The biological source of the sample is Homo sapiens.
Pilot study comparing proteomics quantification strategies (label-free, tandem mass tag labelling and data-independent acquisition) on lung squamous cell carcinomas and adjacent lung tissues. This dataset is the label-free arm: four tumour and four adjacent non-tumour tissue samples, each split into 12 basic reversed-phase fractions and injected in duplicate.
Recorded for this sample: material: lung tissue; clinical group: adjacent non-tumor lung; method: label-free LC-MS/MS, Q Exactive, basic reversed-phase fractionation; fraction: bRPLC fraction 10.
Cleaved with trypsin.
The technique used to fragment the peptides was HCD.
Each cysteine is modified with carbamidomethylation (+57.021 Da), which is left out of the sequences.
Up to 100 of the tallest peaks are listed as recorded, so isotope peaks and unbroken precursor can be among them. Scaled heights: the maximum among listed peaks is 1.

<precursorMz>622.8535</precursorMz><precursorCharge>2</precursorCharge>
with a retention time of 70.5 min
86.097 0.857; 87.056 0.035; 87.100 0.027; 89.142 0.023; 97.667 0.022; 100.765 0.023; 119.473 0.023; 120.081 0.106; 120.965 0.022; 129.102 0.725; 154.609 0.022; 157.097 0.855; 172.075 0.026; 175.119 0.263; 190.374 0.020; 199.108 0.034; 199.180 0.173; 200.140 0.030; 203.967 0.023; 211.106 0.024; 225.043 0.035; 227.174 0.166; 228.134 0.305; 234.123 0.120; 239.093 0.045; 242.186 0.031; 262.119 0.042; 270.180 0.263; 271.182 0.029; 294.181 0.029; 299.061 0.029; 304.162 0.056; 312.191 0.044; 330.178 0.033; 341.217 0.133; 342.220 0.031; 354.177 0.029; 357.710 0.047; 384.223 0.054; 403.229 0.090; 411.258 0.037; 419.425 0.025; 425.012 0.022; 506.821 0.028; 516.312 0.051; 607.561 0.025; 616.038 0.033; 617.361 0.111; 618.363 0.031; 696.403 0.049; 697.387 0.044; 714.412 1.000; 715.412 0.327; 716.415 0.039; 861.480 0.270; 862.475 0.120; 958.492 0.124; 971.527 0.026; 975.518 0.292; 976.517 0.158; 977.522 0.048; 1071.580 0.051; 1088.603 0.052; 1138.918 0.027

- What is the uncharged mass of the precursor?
  1243.692 Da, from (m/z − 1.00728) × 2.

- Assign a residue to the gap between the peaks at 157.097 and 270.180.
  Between the peaks lies a gap of 113.083, matching leucine or isoleucine (L/I), for which the residue mass is 113.084.

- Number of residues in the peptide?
  Residues: 10.

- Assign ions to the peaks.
  y1 +R at 175.119, y2 +E at 304.162, y3 +V at 403.229, y4 +I at 516.312, y5 +T at 617.361, y6 +P at 714.412, y6++ at 357.710, y7 +F at 861.480, y8 +N at 975.518, y9 +L at 1088.603, b1 +[+43.0058]-L at 157.097, b2 +L at 270.180, b3 +N at 384.223, y6-H2O at 696.403, y6-NH3 at 697.387, y8-NH3 at 958.492, y9-NH3 at 1071.580, a1 at 129.102, a2 at 242.186, PT internal at 199.108, LN-CO internal at 200.140, LN internal at 228.134, NF-CO internal at 234.123, NF internal at 262.119, PTI-H2O internal at 294.181, PTI internal at 312.191, PTIV internal at 411.258, immonium L/I at 86.097, immonium N at 87.056, immonium F at 120.081, immonium L/I 13C at 87.100, b2 13C at 271.182, y5 13C at 618.363, y6 13C at 715.412, y6 13C2 at 716.415, y8 13C at 976.517, y8 13C2 at 977.522

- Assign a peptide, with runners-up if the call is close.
  [+43.0058]-LLNFPTIVER (confident, 99%)

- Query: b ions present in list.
  b1, b2 and b3.